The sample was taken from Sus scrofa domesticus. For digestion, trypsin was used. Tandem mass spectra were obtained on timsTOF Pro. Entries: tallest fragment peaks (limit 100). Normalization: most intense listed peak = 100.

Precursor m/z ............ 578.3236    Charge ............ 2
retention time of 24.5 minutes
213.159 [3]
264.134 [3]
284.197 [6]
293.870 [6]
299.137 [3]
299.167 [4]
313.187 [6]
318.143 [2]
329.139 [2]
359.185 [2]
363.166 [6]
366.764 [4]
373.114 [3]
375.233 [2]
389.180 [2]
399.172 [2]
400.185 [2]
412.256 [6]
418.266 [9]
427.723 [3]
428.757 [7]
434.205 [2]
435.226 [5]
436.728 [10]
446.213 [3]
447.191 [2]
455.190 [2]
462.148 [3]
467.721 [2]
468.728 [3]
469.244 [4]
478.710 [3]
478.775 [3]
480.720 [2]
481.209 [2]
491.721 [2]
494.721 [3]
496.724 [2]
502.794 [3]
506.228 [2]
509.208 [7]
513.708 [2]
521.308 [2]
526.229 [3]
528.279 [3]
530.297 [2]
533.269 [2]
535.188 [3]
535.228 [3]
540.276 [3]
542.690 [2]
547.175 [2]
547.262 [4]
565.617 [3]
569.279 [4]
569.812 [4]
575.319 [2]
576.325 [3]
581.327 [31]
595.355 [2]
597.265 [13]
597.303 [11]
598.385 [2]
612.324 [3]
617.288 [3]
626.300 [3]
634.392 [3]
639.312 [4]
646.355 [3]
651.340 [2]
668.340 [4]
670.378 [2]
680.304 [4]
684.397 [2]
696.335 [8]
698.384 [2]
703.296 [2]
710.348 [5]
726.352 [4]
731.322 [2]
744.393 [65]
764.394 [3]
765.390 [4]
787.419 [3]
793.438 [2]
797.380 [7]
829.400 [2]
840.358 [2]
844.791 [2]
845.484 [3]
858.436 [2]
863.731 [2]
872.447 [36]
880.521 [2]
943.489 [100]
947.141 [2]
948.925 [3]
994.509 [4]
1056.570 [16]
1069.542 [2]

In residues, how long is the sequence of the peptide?
10 residues in total.

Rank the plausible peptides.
{"VLAQYYAVTK": 0.99}

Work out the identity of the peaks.
943.489 y8
744.393 y6
872.447 y7
581.327 y5
1056.570 y9
436.728 y7++
418.266 y4
412.256 b4
284.197 b3
363.166 internal-AQY
313.187 internal-LAQ
435.226 internal-YAVT
569.812 prec-NH3++
427.723 y7-H2O++
526.229 internal-AQYY
213.159 b2
455.190 internal-QYY
575.319 b5

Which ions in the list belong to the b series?
b2, b3, b4 and b5.

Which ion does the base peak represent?
The peak at m/z 943.489 comes from y8, that is, the last 8 residues (AQYYAVTK), charge 1+.

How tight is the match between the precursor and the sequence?
The error is -0.8 ppm, given a calculated m/z of 578.3241.